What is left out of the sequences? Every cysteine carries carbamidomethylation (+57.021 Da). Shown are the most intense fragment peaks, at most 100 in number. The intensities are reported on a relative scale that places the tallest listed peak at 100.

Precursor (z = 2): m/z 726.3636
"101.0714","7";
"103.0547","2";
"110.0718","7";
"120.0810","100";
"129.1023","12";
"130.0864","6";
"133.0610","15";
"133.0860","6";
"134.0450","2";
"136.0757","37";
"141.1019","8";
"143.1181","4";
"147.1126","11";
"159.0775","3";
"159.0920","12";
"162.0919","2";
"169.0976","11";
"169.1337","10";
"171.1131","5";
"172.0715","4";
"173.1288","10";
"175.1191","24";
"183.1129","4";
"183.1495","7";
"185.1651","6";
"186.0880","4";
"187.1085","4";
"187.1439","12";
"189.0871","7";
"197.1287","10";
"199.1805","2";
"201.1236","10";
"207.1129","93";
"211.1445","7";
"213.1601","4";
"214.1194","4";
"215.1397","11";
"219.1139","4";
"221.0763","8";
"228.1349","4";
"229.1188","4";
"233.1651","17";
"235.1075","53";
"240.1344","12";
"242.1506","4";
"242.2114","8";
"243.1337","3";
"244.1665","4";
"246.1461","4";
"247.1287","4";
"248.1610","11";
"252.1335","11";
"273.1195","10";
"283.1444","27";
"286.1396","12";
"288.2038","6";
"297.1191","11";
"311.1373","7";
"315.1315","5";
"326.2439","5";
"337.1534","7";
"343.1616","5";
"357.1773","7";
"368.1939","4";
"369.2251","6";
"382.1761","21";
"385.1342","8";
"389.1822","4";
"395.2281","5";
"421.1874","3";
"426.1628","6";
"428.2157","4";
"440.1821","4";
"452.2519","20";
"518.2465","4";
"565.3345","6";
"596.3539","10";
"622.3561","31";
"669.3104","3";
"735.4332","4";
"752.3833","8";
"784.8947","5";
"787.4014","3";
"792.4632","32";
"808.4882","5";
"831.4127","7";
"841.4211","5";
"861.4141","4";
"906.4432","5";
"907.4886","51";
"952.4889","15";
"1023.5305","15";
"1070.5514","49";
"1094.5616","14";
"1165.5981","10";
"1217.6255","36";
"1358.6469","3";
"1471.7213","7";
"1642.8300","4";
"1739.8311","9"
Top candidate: SFFYDGLGLGFTK
Estimated confidence: 99%
Formula: C71H98N14O19 | Calculated mass: 1450.7133 Da | Share of listed intensity explained: 56% | Bond coverage: 11 of 12 | Order not shown by the fragments: S1-F2
Peak labels: 120.0810 = imm F | 207.1129 = a2 | 235.1075 = b2 | 907.4886 = y9 | 1070.5514 = y10 | 136.0757 = imm Y | 1217.6255 = y11 | 792.4632 = y8 | 622.3561 = y6 | 283.1444 = internal-FY-CO | 382.1761 = b3 | 452.2519 = y4 | 286.1396 = internal-DGL | 129.1023 = y1-H2O | 147.1126 = y1 | 248.1610 = y2 | 311.1373 = internal-FY | 426.1628 = internal-FYD | 565.3345 = y5 | 130.0864 = y1-NH3 | 395.2281 = y3 | 171.1131 = internal-GL | 343.1616 = internal-DGLG | 735.4332 = y7 | 228.1349 = internal-GLG | 143.1181 = internal-GL-CO

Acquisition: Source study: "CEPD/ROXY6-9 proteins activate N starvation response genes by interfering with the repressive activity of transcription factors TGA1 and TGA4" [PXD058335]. The sample is from Arabidopsis thaliana. Sample details: strain: Col-0; material: root; treatment: biotin 150 µM, 1 h; extract: streptavidin pull-down of biotinylated proteins. Digestion protease: trypsin. Instrument of acquisition: Q Exactive HF. The software merged each recognised isotope cluster into one peak at charge 1.